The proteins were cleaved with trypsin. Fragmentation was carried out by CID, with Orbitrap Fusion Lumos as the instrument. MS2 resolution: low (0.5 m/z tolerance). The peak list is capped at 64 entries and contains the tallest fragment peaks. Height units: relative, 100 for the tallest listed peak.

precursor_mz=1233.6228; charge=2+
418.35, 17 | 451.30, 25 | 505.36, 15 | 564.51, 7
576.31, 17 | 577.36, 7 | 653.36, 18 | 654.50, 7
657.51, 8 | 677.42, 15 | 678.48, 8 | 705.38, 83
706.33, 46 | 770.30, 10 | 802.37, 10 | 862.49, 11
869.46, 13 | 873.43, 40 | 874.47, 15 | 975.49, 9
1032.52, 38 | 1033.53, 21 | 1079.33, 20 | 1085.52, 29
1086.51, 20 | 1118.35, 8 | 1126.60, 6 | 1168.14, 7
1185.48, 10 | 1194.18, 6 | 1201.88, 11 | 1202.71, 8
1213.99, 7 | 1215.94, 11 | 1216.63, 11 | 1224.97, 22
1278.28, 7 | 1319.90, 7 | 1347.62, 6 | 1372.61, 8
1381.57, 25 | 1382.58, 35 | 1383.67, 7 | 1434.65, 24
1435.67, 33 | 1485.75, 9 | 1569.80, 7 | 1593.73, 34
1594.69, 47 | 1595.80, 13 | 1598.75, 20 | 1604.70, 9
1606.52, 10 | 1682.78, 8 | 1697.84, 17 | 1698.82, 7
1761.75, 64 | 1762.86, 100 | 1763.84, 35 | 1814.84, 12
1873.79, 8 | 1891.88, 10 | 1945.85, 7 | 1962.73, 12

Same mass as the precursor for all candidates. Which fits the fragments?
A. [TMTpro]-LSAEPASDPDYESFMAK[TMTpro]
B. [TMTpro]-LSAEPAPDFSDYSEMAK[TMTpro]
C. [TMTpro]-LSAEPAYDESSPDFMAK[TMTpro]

B

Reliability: 0.99
Assignments: 418.35 b(1) | 451.30 y(1) | 505.36 b(2) | 576.31 b(3) | 577.36 b(3) isotope | 653.36 y(3) | 654.50 y(3) isotope | 677.42 a(4) | 705.38 b(4) | 706.33 b(4) isotope | 802.37 b(5) | 869.46 y(5) | 873.43 b(6) | 874.47 b(6) isotope | 1032.52 y(6) | 1033.53 y(6) isotope | 1085.52 b(8) | 1086.51 b(8) isotope | 1216.63 y(8)-H2O | 1381.57 y(9) | 1434.65 b(11) | 1569.80 a(12) | 1593.73 y(11) | 1761.75 y(13) | 1873.79 y(14)-NH3